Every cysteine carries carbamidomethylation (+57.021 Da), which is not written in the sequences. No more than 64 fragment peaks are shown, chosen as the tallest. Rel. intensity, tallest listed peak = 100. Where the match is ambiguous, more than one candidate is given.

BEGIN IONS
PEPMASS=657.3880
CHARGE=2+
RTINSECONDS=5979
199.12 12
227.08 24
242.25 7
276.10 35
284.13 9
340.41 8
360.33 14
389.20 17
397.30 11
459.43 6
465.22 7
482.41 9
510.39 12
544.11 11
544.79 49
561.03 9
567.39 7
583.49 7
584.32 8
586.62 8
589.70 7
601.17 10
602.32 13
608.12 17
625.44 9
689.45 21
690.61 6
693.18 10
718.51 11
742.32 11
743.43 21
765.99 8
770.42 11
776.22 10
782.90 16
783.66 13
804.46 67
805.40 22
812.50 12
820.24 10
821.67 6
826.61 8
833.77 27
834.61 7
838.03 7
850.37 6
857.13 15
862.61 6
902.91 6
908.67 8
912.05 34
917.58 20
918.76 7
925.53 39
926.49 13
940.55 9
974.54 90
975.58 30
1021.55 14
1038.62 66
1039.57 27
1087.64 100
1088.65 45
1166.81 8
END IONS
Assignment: ILLGLDSNVLKE [0.99]
PTMs: none | Calculated monoisotopic mass: 1312.7602 Da | Precursor mass error: +0.9 ppm | Bonds covered: 10 of 11 | Protein match: Protein pob1 (pob1, O74653) | Location: 280-291 | Order not shown by the fragments: none
Fragment annotation:
199.12: a2
227.08: b2
276.10: y2
340.41: b3
389.20: y3
397.30: b4
459.43: y8^2
482.41: a5
510.39: b5
544.79: y10^2
584.32: y5-18
602.32: y5
625.44: b6
689.45: y6
690.61: y6 isotope
804.46: y7
805.40: y7 isotope
826.61: b8
917.58: y8
918.76: y8 isotope
925.53: b9
926.49: b9 isotope
974.54: y9
975.58: y9 isotope
1021.55: b10-17
1038.62: b10
1039.57: b10 isotope
1087.64: y10
1088.65: y10 isotope
1166.81: b11

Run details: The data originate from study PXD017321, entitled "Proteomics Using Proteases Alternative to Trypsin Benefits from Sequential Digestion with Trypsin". Sample: Schizosaccharomyces pombe OY26. Conditions of this sample: strain: oy26; material: whole cell lysate; extract: in-gel digest with GluC. Protease used: Glu-C. Setup: LTQ Orbitrap Elite, CID. Fragment m/z values are accurate only to about 0.5.